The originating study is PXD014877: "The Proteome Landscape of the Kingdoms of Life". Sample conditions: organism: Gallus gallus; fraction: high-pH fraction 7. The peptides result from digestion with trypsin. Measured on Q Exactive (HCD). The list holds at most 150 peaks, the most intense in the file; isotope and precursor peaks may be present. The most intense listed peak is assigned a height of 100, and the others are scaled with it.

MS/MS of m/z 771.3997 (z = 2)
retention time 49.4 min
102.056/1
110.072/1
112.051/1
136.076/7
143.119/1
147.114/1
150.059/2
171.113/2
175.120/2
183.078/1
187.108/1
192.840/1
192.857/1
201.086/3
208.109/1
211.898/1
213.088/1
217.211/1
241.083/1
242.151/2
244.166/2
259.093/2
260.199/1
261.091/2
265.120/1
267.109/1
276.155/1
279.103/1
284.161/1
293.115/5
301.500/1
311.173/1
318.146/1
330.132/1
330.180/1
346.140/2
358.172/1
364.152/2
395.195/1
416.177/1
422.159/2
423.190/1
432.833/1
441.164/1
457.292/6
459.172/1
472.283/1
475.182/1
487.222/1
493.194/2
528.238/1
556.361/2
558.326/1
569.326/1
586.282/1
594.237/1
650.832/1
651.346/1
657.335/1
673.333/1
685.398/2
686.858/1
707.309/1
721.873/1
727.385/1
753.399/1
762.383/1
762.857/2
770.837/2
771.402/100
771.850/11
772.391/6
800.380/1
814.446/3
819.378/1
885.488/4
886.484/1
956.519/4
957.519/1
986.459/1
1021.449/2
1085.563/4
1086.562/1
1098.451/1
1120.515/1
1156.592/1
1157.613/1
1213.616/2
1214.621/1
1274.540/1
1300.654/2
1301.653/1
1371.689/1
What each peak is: 175.12 (y1 +R); 457.29 (y3 +PK(cam)); 556.36 (y4 +V); 685.40 (y5 +E); 814.45 (y6 +E); 885.49 (y7 +A); 956.52 (y8 +A); 1085.56 (y9 +E); 1156.59 (y10 +A); 1213.62 (y11 +G); 1300.65 (y12 +S); 650.83 (y12(2+)); 1371.69 (y13 +A); 721.87 (y14(2+) +A); 171.11 (b2 +VA); 242.15 (b3 +A); 586.28 (b7); 986.46 (b11); 311.17 (b4-H2O); 143.12 (a2); 771.40 (precursor(2+)); 330.13 (int. AEE); 102.06 (immonium E); 886.48 (y7 13C); 957.52 (y8 13C); 1086.56 (y9 13C); 1214.62 (y11 13C); 1301.65 (y12 13C)
Suggested sequence: VAASGAEAAEEVPK(cam)R (75%); else none of these (25%)